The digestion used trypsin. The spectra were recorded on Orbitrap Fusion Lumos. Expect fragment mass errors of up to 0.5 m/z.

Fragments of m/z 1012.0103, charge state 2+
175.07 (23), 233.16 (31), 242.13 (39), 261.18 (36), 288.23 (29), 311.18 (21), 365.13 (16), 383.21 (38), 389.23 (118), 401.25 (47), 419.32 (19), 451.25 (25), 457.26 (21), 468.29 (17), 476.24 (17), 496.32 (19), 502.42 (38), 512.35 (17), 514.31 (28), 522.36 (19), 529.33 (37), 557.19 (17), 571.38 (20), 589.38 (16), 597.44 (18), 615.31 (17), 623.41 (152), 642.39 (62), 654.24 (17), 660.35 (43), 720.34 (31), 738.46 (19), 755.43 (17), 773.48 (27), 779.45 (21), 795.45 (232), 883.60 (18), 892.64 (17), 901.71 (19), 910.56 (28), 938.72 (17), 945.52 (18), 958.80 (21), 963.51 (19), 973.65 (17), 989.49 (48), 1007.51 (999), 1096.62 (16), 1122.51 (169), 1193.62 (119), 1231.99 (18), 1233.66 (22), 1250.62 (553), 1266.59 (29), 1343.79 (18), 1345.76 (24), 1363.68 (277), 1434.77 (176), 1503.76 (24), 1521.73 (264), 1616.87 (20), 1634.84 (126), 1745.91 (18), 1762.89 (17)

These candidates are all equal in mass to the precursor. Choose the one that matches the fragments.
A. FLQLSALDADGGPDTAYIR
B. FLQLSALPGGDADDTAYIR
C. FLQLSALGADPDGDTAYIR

C = FLQLSALGADPDGDTAYIR.

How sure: 99%
Fragment annotation: {"1007.51": "y9", "1250.62": "y12", "1363.68": "y13", "1521.73": "y15", "795.45": "y7", "1434.77": "y14", "1122.51": "y10", "623.41": "y5", "1634.84": "y16", "1193.62": "y11", "389.23": "b3", "642.39": "b6-H2O", "989.49": "y9-H2O", "660.35": "b6", "502.42": "b4", "261.18": "b2", "233.16": "a2", "720.34": "y6-H2O", "288.23": "y2", "910.56": "y8", "773.48": "b7", "451.25": "y3", "1345.76": "y13-H2O", "1503.76": "y15-H2O", "175.07": "y1", "1233.66": "y12-NH3", "571.38": "b5-H2O", "1616.87": "y16-H2O", "522.36": "y4", "738.46": "y6", "589.38": "b5", "1096.62": "b11-NH3"}